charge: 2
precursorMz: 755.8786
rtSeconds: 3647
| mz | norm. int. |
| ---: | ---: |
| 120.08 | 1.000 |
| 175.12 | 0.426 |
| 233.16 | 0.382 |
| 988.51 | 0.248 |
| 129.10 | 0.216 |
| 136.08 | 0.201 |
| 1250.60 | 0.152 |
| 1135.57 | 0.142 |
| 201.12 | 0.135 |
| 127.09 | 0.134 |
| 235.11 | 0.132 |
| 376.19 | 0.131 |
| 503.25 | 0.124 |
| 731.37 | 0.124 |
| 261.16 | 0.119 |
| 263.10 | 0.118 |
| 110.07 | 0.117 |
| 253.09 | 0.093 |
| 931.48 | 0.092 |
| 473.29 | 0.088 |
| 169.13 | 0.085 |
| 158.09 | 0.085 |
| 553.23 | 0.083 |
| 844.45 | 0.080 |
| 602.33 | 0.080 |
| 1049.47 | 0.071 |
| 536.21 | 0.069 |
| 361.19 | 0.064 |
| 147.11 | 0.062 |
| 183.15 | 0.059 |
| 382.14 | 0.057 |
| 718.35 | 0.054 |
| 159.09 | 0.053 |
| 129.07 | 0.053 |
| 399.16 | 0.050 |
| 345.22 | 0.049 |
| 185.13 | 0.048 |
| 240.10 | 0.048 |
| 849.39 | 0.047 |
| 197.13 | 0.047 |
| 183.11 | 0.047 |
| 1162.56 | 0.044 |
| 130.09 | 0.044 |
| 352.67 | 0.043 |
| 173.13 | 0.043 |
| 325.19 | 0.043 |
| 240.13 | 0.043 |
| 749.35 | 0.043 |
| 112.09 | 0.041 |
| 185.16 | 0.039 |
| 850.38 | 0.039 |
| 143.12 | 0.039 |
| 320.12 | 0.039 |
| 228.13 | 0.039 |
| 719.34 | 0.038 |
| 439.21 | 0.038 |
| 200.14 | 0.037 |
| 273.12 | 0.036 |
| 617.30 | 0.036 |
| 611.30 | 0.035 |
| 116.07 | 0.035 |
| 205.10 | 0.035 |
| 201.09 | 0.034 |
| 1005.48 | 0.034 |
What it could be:
* FLDFGSSAPSVAANK [0.99]
Bond coverage: 7 of 14; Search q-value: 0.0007; Order not shown by the fragments: F1-L2, S7-A13
Explained peaks:
ion	m/z
F immonium	120.08
y1-H2O	129.10
y1-NH3	130.09
y1	147.11
a2	233.16
b2	261.16
int. DFG	320.12
b3	376.19
y9	844.45
y10	931.48
y11	988.51
y12	1135.57
b13	1250.60

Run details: The enzyme used for digestion was trypsin. How were the ions fragmented? By HCD.